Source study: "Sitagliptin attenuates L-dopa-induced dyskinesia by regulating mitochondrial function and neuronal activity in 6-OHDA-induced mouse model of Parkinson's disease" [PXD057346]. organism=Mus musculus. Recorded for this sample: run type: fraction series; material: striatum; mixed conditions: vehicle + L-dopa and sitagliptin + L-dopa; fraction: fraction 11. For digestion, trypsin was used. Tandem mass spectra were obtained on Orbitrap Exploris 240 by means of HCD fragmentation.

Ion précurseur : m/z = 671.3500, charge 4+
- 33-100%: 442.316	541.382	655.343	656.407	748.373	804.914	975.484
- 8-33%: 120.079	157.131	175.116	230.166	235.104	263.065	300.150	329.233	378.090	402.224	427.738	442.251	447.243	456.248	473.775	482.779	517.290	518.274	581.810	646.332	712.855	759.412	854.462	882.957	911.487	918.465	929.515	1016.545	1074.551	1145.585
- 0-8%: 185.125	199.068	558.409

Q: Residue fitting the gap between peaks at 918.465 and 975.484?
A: Measured gap 57.019 versus residue mass 57.021: a match to glycine (G).

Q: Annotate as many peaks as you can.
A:
  120.079 Imm-F
  157.131 int(LA-CO)
  175.116 y1
  185.125 int(LA)
  230.166 tag ion
  263.065 int(DM[+15.9949])
  300.150 int(LAD)
  329.233 b1
  378.090 int(DM[+15.9949]D)
  442.316 b2
  473.775 y8++
  517.290 y9++
  518.274 y4-NH3
  541.382 b3
  581.810 y10++
  646.332 y5-NH3
  655.343 y11++
  656.407 b4
  712.855 y12++
  748.373 y13++
  759.412 y6-NH3
  804.914 y14++
  854.462 b6-CH4SO
  882.957 y16++
  911.487 b7-CH4SO
  918.465 b6
  929.515 y8-NH3
  975.484 b7
  1016.545 y9-NH3
  1074.551 b8
  1145.585 y10-NH3

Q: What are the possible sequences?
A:
1. [+229.1629]-VLVDM[+15.9949]DGVLADFESGLLQGFRR (prob. 99%)

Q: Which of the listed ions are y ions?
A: y1, y8, y9, y10, y11, y12, y13, y14 and y16.